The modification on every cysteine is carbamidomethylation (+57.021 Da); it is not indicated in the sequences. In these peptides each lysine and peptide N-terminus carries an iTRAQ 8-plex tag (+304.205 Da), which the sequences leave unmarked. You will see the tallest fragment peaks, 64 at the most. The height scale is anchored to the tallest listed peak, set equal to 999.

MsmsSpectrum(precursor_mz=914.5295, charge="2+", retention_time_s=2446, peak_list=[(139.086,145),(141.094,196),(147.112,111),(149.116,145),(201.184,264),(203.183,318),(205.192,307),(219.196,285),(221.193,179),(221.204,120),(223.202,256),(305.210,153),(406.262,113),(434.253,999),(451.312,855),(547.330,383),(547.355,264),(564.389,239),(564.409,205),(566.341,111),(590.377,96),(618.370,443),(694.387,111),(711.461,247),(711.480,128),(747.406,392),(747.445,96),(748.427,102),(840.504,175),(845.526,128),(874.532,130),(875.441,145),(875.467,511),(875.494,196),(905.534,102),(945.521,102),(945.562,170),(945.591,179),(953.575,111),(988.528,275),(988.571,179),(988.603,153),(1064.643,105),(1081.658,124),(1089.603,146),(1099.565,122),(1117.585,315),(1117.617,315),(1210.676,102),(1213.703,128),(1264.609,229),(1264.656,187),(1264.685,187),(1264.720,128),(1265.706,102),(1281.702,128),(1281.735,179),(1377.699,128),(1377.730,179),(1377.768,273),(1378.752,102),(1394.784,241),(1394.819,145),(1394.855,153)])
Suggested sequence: ELAEQLEFIK
Conf.: 0.99
Formula: C70[13C]14H138N18[15N]2O24; Monoisotopic mass: 1827.0603 Da; Share of listed intensity explained: 48%; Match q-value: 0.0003; Source protein: Laminin subunit beta 1 (LAMB1, A0ABI7X5Y1); Residues: 1301-1310; Neutral mass: 1827.044 Da
Annotation:
y1+: 451.312
y2+: 564.409
y3+: 711.480
y4+: 840.504
y6+: 1081.658
y7+: 1210.676
y8+: 1281.735
y9+: 1394.819
b1+: 434.253
b2+: 547.330
b3+: 618.370
b4+: 747.406
b5+: 875.467
b6+: 988.571
b7+: 1117.617
b8+: 1264.685
b9+: 1377.768
y6-NH3+: 1064.643
y8-NH3+: 1264.720
a1+: 406.262
a3+: 590.377
a7+: 1089.603
precursor-H2O++: 905.534
tag ion: 305.210

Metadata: Organism: Felis catus. Experimental condition: time: 7 days post-infection. Proteins were cut into peptides with trypsin. Acquisition instrument: TripleTOF 5600.